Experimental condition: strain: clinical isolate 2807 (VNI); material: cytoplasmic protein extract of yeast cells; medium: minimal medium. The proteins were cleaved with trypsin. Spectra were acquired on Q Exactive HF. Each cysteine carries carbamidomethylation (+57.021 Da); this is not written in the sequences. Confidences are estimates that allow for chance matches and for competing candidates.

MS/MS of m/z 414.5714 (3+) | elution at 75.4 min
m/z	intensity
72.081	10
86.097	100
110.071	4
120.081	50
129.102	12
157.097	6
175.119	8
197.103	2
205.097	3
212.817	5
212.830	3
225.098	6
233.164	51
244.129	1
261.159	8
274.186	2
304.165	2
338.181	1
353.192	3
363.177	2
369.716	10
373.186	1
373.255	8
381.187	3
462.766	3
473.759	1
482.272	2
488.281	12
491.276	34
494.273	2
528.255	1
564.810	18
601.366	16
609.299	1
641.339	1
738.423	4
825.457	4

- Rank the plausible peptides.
  LFGVSHLDVVR
Estimated probability: 99%
Other contenders: none close

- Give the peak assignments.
  72.08,Imm-V
86.10,Imm-L/I
110.07,Imm-H
120.08,Imm-F
129.10,int(GV-CO)
157.10,int(GV)
175.12,y1
197.10,int(SH-CO)
205.10,int(FG)
225.10,int(SH)
233.16,a2
244.13,int(GVS)
261.16,b2
274.19,y2
304.17,int(FGV)
338.18,int(SHL)
369.72,y6²⁺
373.26,y3
381.19,int(GVSH)
462.77,y8²⁺
482.27,y9-H2O²⁺
488.28,y4
491.28,y9²⁺
564.81,y10²⁺
601.37,y5
641.34,b6
738.42,y6
825.46,y7

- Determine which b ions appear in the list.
  b2 and b6.

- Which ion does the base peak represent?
  m/z 86.097, ion Imm-L/I, the immonium ion of leucine or isoleucine.

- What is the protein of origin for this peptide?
  malate dehydrogenase (CNAG_03266, J9VPV1), residues 144 to 154.